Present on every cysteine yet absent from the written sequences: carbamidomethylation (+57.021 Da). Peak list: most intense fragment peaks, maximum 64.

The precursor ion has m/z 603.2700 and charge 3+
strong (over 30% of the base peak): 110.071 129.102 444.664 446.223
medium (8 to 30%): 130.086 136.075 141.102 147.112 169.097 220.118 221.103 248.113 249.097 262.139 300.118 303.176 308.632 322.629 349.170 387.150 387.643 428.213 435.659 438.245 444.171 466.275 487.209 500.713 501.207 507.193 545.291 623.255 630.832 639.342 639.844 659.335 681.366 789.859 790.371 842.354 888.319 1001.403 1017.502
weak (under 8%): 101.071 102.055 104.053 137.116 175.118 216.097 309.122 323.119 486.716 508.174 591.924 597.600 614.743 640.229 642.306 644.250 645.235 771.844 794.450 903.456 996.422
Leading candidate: QHSGDHENLMNVPSDK
Assignment confidence: high, 99%
Mods: none
Molecular formula: C73H114N24O28S
Precursor error: -4.1 ppm
Bonds covered: 11 of 15
Protein match: Phosphoprotein associated with glycosphingolipid-enriched microdomains 1 (PAG1, Q9NWQ8)
Neutral mass: 1806.788 Da
Residues whose order the peaks leave open: Q1-H2, S3-D5, H6-E7
Ion assignments: y1 at 147.11, y2 at 262.14, y3 at 349.17, y4 at 446.22, y5 at 545.29, y6 at 659.34, y7 at 790.37, y8 at 903.46, y9 at 1017.50, y11^2 at 642.31, y14^2 at 771.84, y1-H2O at 129.10, y1-NH3 at 130.09, y4-H2O at 428.21, b2-H2O at 248.11, b2-NH3 at 249.10, b5-H2O at 507.19, b5-NH3 at 508.17, b6-H2O at 644.25, b6-NH3 at 645.24, b6-H2O^2 at 322.63, b6-NH3^2 at 323.12, b7-H2O^2 at 387.15, b7-NH3^2 at 387.64, b8-NH3 at 888.32, b8-H2O^2 at 444.17, b8-NH3^2 at 444.66, b9-NH3 at 1001.40, b9-H2O^2 at 500.71, b9-NH3^2 at 501.21, b11-H2O^2 at 623.26, a1 at 101.07, precursor-NH3^3 at 597.60, PSD internal at 300.12, imm E at 102.06, imm M at 104.05, imm H at 110.07

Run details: Organism of origin: Homo sapiens. Sample conditions: strain: HEK293; material: cells; extract: total proteome; method: SILAC labelling; fraction: 09. The proteins underwent trypsin digestion. The technique used to fragment the peptides was HCD.